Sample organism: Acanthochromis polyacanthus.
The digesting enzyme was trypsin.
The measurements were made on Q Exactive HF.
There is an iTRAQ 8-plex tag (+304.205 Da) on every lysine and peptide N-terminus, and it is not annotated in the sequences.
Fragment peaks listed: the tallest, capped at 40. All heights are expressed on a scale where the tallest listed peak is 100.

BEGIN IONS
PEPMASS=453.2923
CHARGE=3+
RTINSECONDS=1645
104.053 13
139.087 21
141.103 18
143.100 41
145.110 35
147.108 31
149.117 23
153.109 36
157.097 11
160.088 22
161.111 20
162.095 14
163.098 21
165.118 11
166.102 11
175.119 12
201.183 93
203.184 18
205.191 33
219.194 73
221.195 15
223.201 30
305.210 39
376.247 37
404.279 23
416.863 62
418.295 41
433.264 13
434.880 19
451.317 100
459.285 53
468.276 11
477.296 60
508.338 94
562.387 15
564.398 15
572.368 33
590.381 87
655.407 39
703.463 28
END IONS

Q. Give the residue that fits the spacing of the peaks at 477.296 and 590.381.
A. The separation is 113.085, consistent with leucine or isoleucine (L/I) at residue mass 113.084.

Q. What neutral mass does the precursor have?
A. The neutral mass is 1356.855 Da, from (m/z − 1.00728) × 3.

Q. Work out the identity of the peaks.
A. y_1 = 451.317, y_2 = 508.338, y_3 = 655.407, b_1 = 376.247, b_2 = 477.296, b_3 = 590.381, b_4 = 703.463, b_2-H2O = 459.285, b_3-H2O = 572.368, a_3 = 562.387, cleaved tag = 305.210

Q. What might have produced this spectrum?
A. ATLLFGK (prob. 99%)